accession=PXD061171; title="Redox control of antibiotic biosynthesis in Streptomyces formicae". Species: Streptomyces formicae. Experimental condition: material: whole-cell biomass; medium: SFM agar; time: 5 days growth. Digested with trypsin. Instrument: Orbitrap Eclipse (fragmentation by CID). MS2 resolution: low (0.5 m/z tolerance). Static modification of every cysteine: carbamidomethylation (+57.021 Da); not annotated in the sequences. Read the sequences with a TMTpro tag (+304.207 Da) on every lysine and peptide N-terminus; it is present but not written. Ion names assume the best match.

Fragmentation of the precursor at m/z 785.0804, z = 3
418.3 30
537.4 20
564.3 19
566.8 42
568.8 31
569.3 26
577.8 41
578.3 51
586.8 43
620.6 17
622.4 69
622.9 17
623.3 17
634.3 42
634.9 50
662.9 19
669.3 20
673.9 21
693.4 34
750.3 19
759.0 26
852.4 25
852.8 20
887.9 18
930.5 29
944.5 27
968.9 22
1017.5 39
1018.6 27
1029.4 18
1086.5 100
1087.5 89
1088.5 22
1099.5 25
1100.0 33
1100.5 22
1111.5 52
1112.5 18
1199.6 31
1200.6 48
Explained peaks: {"1029.4": "y8", "1086.5": "y9 +G", "1199.6": "y10 +L", "968.9": "y17(2+)", "418.3": "b1 +L", "930.5": "b6", "1017.5": "b7 +S", "578.3": "b8(2+) +H", "634.3": "b9(2+) +L", "662.9": "b10(2+) +G", "852.4": "b13(2+) +SYQ", "887.9": "b14(2+) +A", "944.5": "b15(2+) +L", "1018.6": "b7+i"}
Proposed peptide: LPLCAASHLGSYQALYER, probability 99%
Mods: only the fixed ones; Error: -1.2 ppm; Backbone bonds with an ion: 9 of 17; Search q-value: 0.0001